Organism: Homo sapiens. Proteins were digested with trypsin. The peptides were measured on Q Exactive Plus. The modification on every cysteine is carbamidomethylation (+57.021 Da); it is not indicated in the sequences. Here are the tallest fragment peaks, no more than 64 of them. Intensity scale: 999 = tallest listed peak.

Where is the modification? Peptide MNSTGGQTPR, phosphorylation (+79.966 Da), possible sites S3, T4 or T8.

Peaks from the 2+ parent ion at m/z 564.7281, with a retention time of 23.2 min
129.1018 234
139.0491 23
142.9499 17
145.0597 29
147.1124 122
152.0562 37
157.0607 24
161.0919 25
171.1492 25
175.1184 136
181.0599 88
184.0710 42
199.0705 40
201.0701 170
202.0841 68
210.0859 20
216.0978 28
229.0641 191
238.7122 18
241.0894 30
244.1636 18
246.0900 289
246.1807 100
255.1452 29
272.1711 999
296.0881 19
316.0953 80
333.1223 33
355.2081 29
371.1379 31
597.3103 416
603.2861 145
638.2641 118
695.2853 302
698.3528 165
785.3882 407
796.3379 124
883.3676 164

The modification sits at T8, so the peptide is MNSTGGQT[+79.9663]PR. On the basis of y5 at 638.2641 and y6 at 695.2853, the site that fits is T8, not T4. Putting the modification on T8 matches y5 at 638.2641, y6 at 695.2853 and y7 at 796.3379; putting it on S3 does not.

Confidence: high, 99%
Assignments:
y1	175.1184
y2	272.1711
y5	638.2641
y6	695.2853
y7	796.3379
y8	883.3676
b2	246.0900
b3	333.1223
y2-NH3	255.1452
y3-H3PO4	355.2081
y6-H3PO4	597.3103
y7-H3PO4	698.3528
y8-H3PO4	785.3882
b2-NH3	229.0641
b3-NH3	316.0953
int. TGG	216.0978